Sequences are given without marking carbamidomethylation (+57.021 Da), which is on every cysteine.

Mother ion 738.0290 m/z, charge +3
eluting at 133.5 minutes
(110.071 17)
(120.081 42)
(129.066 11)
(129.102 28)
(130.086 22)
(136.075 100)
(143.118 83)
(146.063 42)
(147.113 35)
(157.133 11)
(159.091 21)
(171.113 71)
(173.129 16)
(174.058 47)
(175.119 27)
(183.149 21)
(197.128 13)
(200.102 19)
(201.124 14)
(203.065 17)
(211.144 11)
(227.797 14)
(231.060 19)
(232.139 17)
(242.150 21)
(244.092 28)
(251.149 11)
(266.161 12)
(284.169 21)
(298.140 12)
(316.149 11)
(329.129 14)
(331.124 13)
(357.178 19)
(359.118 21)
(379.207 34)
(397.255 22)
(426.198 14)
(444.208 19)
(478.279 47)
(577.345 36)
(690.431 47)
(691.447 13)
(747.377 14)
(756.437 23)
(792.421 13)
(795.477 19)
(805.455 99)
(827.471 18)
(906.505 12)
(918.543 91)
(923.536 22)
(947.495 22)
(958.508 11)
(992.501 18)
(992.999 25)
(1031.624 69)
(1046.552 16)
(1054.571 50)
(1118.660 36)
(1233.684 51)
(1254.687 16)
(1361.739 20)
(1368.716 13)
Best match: (ac)-MDDQQALNSIMQDLAVLHK
Reliability: very strong, 99%
Runners-up: none
Modifications: acetylation on the N-terminus
Formula: C93H154N26O32S2
Error: -0.6 ppm
Intensity explained: 21%
From protein: Mitogen-activated protein kinase kinase kinase 2 (Map3k2, Q61083)
Neutral mass: 2211.065 Da
Stretches of unproven order: D2-L7, S9-I10, D13-V16
Labelled peaks:
110.071,Imm-H
129.102,y1-H2O+
130.086,y1-NH3+
146.063,a1+
147.113,y1+
174.058,b1+
266.161,y2-H2O+
284.169,y2+
397.255,y3+
795.477,y7+
906.505,y8-NH3+
923.536,y8+
1054.571,y9+
1254.687,y11+
1368.716,y12+

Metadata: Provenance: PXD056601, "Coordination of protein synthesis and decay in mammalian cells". Sample organism: Mus musculus. Proteins were digested with trypsin. The instrument in this experiment was Orbitrap Exploris 480; ions were fragmented by HCD.